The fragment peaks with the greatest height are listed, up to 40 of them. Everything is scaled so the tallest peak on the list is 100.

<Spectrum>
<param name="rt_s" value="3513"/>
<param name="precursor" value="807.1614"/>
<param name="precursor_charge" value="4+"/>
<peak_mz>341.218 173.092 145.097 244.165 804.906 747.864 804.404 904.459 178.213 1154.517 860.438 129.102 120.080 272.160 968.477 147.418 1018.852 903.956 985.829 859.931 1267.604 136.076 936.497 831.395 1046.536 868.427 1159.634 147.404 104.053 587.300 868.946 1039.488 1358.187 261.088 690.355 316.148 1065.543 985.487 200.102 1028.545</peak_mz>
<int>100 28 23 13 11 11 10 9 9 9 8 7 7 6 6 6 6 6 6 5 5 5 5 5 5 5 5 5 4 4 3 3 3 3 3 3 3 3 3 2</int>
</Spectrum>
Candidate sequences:
1. TAVSDILKMSLMEAQIDTNVEHMIVDPPK (confidence 0.99)
Mods: none
Chemical formula: C139H233N35O46S3
Explained intensity: 82%
Bonds covered: 15 of 28
Fragment assignments:
ion	m/z
immonium M	104.053
y1-H2O	129.102
a2	145.097
b2	173.092
AQ internal	200.102
y2	244.165
ME internal	261.088
b3	272.160
SDI internal	316.148
y3	341.218
b6	587.300
y12^2	690.355
y13^2	747.864
y14^2	804.404
y14^2 M+1	804.906
y15-NH3^2	859.931
y15-NH3^2 M+1	860.438
y15^2	868.427
y16^2	903.956
y16^2 M+1	904.459
y8	936.497
y17^2	968.477
y26^3	985.487
y26^3 M+1	985.829
b10-H2O	1028.545
b10	1046.536
y9	1065.543
b11	1159.634

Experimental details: Sample conditions: run type: standard; material: synthetic tryptic peptide pool. Instrument: Orbitrap Fusion ETD (fragmentation by HCD). Origin: chemical peptide synthesis.